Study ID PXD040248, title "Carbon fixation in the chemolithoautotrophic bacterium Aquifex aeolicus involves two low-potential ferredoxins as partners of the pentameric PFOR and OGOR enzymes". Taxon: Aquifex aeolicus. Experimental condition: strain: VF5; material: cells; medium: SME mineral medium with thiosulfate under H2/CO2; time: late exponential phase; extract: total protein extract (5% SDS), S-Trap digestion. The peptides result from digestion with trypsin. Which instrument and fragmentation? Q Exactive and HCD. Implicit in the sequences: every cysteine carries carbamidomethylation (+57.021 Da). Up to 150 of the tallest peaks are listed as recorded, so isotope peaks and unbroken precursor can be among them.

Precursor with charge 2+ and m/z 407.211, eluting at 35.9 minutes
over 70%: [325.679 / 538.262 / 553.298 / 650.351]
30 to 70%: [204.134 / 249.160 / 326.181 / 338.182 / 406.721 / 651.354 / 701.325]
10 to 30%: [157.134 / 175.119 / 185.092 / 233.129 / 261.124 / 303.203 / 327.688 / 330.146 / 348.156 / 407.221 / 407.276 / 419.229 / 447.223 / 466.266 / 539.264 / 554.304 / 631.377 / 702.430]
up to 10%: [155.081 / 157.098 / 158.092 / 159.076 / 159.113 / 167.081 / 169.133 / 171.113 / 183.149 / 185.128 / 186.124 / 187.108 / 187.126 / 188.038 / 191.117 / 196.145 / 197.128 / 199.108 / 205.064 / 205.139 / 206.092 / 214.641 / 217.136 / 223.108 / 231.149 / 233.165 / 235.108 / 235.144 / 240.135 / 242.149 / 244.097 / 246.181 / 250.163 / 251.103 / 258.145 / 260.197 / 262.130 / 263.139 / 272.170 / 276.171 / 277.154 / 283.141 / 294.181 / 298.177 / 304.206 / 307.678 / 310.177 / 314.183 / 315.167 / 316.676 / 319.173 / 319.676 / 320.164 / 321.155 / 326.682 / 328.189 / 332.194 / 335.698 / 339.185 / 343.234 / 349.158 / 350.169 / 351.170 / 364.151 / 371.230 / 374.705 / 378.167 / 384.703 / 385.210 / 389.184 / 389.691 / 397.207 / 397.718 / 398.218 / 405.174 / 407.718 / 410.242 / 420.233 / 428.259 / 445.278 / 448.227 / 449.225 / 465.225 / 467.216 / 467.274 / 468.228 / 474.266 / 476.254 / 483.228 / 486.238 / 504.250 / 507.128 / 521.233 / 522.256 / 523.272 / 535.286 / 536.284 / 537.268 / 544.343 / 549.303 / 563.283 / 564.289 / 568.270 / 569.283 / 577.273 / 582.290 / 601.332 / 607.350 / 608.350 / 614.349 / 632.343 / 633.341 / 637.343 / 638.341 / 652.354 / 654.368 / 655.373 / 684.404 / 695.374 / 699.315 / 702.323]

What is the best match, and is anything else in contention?
YPSYVGK
Chance of being right: 99%

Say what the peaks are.
mz,ion
325.679,y_6++
650.351,y_6
553.298,y_5
204.134,y_2
326.181,y_6++ iso1
651.354,y_6 iso1
348.156,b_3
303.203,y_3
466.266,y_4
447.223,internal-PSYV
554.304,y_5 iso1
233.129,a_2
330.146,b_3-H2O
185.092,internal-PS
261.124,b_2
251.103,internal-SY
186.124,y_2-H2O
223.108,internal-SY-CO
632.343,y_6-H2O
157.098,internal-VG
277.154,y_5++
349.158,b_3 iso1
535.286,y_5-H2O
350.169,internal-SYV
187.108,y_2-NH3
304.206,y_3 iso1
448.227,internal-PSYV iso1
235.144,internal-YV-CO
205.139,y_2 iso1
167.081,internal-PS-H2O
326.682,y_6++ iso2
652.354,y_6 iso2
351.170,internal-SYV iso1
263.139,internal-YV
316.676,y_6-H2O++
320.164,a_3
262.130,b_2 iso1
187.126,y_2-H2O iso1
633.341,y_6-H2O iso1

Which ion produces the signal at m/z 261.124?
The peak at m/z 261.124 is the ion b_2, which here means the first 2 residues (YP), charge 1+.

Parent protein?
LL-diaminopimelate aminotransferase (dapL, O66630), residues 65 to 71.